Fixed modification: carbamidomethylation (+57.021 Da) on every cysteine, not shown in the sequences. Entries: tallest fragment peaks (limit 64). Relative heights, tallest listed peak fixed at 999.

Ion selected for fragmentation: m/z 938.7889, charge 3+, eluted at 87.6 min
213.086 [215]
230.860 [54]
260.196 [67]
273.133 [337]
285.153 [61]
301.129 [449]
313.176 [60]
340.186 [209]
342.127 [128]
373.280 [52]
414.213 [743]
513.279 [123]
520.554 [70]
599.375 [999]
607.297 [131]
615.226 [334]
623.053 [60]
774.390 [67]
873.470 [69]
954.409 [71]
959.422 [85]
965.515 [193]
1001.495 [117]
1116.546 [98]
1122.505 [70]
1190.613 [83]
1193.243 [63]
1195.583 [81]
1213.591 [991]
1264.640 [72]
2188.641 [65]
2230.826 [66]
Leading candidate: NWLVFDNSYFTTIPDESADPELLK
Estimated confidence: highly likely, 90%
Elemental formula: C130H188N28O42
Theoretical neutral mass: 2813.3436 Da
Error: +0.5 ppm
Explained intensity: 80%
Protein: Plant heme peroxidase family profile domain-containing protein (PHATRDRAFT_47395, B7G386)
Position in protein: 259-282
Taxon: Phaeodactylum tricornutum
Fragment matches:
213.09  int(PD)
260.20  y2
273.13  a2
301.13  b2
340.19  int(PEL)
342.13  int(PDE)
373.28  y3
414.21  b3
513.28  b4
599.38  y5
607.30  y11 2+
615.23  int(PDESAD)
959.42  b8-NH3
1116.55  y10
1195.58  y11-H2O
1213.59  y11

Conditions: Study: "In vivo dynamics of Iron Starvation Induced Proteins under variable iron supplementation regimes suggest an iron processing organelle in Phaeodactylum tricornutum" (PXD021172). In terms of species, the sample is from Phaeodactylum tricornutum. The enzyme used for digestion was trypsin. Analysis was carried out on Q Exactive Plus.